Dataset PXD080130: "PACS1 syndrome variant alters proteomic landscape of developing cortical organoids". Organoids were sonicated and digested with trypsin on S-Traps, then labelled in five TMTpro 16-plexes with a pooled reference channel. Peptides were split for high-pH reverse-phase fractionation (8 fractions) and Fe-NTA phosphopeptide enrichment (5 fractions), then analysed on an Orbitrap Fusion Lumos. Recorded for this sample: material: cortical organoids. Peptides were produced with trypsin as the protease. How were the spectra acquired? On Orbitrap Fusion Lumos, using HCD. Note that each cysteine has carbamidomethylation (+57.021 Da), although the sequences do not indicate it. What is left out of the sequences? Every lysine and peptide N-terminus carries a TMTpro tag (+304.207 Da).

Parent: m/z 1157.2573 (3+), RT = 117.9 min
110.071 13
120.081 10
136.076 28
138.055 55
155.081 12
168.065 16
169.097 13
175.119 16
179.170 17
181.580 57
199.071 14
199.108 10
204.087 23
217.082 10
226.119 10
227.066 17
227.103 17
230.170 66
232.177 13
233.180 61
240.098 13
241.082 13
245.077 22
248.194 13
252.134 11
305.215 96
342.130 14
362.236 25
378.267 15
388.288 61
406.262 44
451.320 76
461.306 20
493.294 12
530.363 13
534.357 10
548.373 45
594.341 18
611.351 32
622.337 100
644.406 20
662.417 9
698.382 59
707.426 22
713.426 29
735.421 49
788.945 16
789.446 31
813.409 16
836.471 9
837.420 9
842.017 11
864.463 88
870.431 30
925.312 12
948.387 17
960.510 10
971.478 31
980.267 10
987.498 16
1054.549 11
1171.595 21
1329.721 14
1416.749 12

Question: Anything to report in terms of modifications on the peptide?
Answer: Yes. Mods: phosphorylation on S9.

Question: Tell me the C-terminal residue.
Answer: Lysine, K.

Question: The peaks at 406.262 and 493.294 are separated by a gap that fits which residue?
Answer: Measured gap 87.032 versus residue mass 87.032: a match to serine (S).

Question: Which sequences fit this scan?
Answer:
1. TSEIEPKNS(ph)PEDLGLSLTGDSCK (confidence 99%)

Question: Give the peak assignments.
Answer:
451.320 → y1 +K
611.351 → y2 +C
698.382 → y3 +S
813.409 → y4 +D
870.431 → y5 +G
971.478 → y6 +T
1171.595 → y8 +SL
406.262 → b1 +T
493.294 → b2 +S
622.337 → b3 +E
735.421 → b4 +I
864.463 → b5 +E
788.945 → b9-H3PO4^2
378.267 → a1
594.341 → a3
707.426 → a4
836.471 → a5
342.130 → int. PED
644.406 → int. PKN
305.215 → whole tag

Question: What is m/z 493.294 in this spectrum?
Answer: At m/z 493.294: b2, corresponding to the first 2 residues (TS), charge 1+.

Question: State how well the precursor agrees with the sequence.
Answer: With a calculated m/z of 1157.2578, the error comes to -0.5 ppm.